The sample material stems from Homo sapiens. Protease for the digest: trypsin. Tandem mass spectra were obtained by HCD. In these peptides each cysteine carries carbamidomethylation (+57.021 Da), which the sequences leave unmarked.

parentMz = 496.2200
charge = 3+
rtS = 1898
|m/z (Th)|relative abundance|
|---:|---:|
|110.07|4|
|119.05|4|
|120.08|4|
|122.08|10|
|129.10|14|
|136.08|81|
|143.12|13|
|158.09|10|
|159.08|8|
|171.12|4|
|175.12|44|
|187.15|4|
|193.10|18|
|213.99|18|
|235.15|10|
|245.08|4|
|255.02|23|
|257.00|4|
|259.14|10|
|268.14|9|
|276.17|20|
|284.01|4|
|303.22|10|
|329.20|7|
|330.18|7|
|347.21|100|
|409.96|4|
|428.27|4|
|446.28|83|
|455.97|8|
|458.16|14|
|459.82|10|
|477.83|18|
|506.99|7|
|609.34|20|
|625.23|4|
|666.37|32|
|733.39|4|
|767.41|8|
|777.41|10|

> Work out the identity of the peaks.
y1 +R: 175.12
y2 +T: 276.17
y3 +A: 347.21
y4 +V: 446.28
y5 +Y: 609.34
y6 +G: 666.37
y7 +T: 767.41
y1-NH3: 158.09
y2-NH3: 259.14
y3-H2O: 329.20
y3-NH3: 330.18
y4-H2O: 428.27
int(VA-CO): 143.12
int(TG): 159.08
int(VA): 171.12
int(DE): 245.08
Y immonium: 136.08

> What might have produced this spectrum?
QADEEM[Oxidation]TGYVATR
Confidence: very high, 99%

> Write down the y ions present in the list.
y1, y2, y3, y4, y5, y6 and y7.